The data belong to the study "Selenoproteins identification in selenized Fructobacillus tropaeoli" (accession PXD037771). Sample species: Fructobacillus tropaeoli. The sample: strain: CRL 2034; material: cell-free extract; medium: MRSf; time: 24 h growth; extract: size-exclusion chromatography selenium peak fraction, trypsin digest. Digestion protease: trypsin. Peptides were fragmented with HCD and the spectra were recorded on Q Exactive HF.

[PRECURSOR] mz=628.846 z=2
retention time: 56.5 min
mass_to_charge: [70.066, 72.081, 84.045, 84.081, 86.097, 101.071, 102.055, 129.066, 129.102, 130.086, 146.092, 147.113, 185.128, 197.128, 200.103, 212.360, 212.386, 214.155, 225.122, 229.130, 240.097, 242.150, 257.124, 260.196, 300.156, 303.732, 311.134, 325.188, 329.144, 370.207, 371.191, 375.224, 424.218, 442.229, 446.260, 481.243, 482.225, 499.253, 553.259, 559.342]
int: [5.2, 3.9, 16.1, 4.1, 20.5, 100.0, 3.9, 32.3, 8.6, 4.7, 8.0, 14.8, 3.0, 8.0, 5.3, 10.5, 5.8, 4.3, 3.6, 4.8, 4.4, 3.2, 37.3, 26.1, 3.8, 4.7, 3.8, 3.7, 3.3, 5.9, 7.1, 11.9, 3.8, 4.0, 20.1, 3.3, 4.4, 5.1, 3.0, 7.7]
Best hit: GAQLEQAIADLK (0.99)
Calculated mass: 1255.6772 Da
From protein: Phosphoglycerate kinase (pgk, A0A3F3H4C0)
Protein positions: 97-108
Species: Fructobacillus tropaeoli
Observed mass: 1255.677 Da
Residues whose order the peaks leave open: G1-A2, Q6-A7
Peak identities: {"a2": 101.071, "b3": 257.124, "b2": 129.066, "y2": 260.196, "immonium L/I": 86.097, "y4": 446.260, "immonium E-H2O": 84.045, "y1": 147.113, "y3": 375.224, "y1-H2O": 129.102, "y5": 559.342, "int(QLE)": 371.191, "b4": 370.207, "int(AQ)": 200.103, "b5": 499.253, "a3": 229.130, "y1-NH3": 130.086, "b3-NH3": 240.097, "b5-NH3": 482.225, "int(QL-CO)": 214.155, "immonium K-NH3": 84.081, "int(AQLE)": 442.229, "immonium E": 102.055, "int(IAD)": 300.156, "int(EQA-H2O)": 311.134, "b5-H2O": 481.243, "int(EQA)": 329.144, "int(QL)": 242.150, "int(AI)": 185.128}